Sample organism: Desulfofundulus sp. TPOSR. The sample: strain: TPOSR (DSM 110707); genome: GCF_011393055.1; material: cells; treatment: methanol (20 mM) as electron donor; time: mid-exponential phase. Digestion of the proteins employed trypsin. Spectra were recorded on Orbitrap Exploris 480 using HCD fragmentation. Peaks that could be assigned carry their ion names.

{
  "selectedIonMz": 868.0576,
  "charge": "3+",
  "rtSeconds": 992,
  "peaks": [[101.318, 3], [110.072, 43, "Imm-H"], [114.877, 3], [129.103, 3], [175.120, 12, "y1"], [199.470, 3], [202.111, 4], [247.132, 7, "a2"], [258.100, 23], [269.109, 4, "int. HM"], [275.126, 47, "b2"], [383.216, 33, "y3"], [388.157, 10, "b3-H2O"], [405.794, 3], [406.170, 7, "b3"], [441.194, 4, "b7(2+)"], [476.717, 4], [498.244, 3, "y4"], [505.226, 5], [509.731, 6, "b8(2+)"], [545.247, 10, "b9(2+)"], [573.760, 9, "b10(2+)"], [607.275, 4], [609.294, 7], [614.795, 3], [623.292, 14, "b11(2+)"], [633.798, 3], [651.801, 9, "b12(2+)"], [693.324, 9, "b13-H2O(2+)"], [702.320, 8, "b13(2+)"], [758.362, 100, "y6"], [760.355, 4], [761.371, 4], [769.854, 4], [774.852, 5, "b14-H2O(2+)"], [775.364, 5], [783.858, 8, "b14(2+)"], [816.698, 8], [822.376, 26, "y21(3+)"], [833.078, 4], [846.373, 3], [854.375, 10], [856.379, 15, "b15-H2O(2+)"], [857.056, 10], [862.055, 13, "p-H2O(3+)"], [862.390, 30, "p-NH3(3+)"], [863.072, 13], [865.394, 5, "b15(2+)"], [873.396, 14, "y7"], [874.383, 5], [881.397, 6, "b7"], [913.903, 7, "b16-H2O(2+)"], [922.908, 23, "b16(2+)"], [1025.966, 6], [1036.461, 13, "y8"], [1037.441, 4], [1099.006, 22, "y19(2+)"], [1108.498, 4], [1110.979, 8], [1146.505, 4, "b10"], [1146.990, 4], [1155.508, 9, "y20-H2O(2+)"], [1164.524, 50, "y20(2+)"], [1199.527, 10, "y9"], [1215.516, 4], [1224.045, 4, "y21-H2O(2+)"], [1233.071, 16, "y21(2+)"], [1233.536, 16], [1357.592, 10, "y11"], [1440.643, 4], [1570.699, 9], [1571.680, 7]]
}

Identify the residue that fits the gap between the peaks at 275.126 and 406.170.
The observed gap, 131.044, agrees with the residue mass of methionine (M), 131.040.

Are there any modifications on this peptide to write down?
Modifications to report: none.

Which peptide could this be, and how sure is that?
- HHMFGRDHAGVGTYYDPYDAHR (confident, 99%)